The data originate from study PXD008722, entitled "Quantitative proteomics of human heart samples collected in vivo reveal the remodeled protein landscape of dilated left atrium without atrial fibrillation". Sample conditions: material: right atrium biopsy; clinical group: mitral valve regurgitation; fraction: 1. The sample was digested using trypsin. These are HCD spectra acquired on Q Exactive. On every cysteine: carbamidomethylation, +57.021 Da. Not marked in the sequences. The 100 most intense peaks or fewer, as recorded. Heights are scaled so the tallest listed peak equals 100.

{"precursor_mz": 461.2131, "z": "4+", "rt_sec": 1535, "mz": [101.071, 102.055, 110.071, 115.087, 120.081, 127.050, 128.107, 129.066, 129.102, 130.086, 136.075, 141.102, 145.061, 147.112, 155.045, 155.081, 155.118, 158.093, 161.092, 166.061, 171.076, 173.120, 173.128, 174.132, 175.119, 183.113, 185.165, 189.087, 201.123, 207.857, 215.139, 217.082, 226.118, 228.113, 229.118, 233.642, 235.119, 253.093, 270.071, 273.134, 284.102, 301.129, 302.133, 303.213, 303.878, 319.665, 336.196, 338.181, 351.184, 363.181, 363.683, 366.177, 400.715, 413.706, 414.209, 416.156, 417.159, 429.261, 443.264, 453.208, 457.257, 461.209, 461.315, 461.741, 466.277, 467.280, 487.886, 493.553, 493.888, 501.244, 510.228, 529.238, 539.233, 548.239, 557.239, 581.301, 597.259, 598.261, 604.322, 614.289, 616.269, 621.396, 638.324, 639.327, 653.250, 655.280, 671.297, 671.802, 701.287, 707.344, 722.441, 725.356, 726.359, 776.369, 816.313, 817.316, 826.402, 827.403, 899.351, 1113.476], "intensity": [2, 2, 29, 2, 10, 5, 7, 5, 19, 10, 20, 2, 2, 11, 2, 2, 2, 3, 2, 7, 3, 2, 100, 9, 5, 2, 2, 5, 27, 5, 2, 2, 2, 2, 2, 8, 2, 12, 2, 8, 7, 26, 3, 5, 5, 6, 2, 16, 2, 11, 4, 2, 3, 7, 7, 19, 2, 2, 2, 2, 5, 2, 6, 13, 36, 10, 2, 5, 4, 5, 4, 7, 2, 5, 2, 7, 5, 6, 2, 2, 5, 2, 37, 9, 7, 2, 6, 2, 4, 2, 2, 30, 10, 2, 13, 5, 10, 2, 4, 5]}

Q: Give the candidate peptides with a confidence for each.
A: SLYHDIS[Formyl]GDTSGDYRK
Probability correct: 0.90

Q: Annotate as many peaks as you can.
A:
147.112  y1
303.213  y2
466.277  y3
233.642  y3++
581.301  y4
638.324  y5
319.665  y5++
725.356  y6
363.181  y6++
826.402  y7
413.706  y7++
1113.476  y10
557.239  y10++
671.297  y12++
493.553  y13+++
201.123  b2
501.244  b4
616.269  b5
129.102  y1-H2O
130.086  y1-NH3
707.344  y6-H2O
548.239  y10-H2O++
183.113  b2-H2O
598.261  b5-H2O
173.128  a2
461.209  prec++++
127.050  int SG-H2O
145.061  int SG
161.092  int TS-CO
171.076  int TS-H2O
189.087  int TS
217.082  int DT
229.118  int DI
253.093  int HD
273.134  int YH-CO
301.129  int YH
366.177  int HDI
416.156  int YHD
529.238  int LYHD
110.071  Imm-H
136.075  Imm-Y
174.132  a2 isotope
302.133  int YH isotope
363.683  y6++ isotope
414.209  y7++ isotope
417.159  int YHD isotope
467.280  y3 isotope
493.888  y13+++ isotope
639.327  y5 isotope
671.802  y12++ isotope
726.359  y6 isotope
827.403  y7 isotope

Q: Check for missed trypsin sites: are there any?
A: 1, C-terminal to R15.

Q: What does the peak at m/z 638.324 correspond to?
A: The peak at m/z 638.324 belongs to y5, i.e. the last 5 residues (GDYRK), charge 1+.

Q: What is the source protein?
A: Annexin A11 (ANXA11, P50995), residues 480 to 495.